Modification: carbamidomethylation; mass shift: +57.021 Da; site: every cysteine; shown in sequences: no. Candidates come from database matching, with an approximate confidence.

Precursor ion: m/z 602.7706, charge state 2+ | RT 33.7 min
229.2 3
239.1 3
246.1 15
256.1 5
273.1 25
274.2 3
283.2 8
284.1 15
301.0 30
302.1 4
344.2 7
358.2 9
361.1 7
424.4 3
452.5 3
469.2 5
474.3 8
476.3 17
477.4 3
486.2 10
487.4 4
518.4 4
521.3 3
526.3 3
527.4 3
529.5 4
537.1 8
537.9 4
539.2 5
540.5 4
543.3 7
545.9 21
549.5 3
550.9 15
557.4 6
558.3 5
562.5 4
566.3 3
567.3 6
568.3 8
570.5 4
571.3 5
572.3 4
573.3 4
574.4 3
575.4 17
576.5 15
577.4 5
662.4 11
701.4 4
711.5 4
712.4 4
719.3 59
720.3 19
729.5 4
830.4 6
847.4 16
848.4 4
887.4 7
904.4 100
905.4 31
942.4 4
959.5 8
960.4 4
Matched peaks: y2-NH3 229.2 | y2 246.1 | a2 273.1 | b2-H2O 283.2 | b2-NH3 284.1 | b2 301.0 | y3-NH3 344.2 | b3 358.2 | y3 361.1 | b4-NH3 469.2 | y4 476.3 | y4 13C 477.4 | b4 486.2 | b4 13C 487.4 | b5-NH3 526.3 | b5 543.3 | y10++ 545.9 | y5-H2O 557.4 | y5 575.4 | y6 662.4 | b7-H2O 711.5 | y7 719.3 | y7 13C 720.3 | b7 729.5 | y8-NH3 830.4 | y8 847.4 | y8 13C 848.4 | y9-NH3 887.4 | y9 904.4 | y9 13C 905.4 | b9-NH3 942.4 | b9 959.5 | b9 13C 960.4
Proposed peptides:
  NWGQGSVDDAR | 99%
Modifications: none | Precursor mass error: -0.2 ppm | Bonds covered: 9 of 10 | Observed mass: 1203.527 Da

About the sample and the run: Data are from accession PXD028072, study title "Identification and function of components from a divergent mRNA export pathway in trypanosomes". The analysed material came from Trypanosoma cruzi Dm28c. The sample: strain: Dm28c; genotype: wild type. Proteins were cut into peptides with trypsin. Measured on LTQ Orbitrap XL ETD. Fragments were measured at unit resolution, so match them within 0.5 m/z.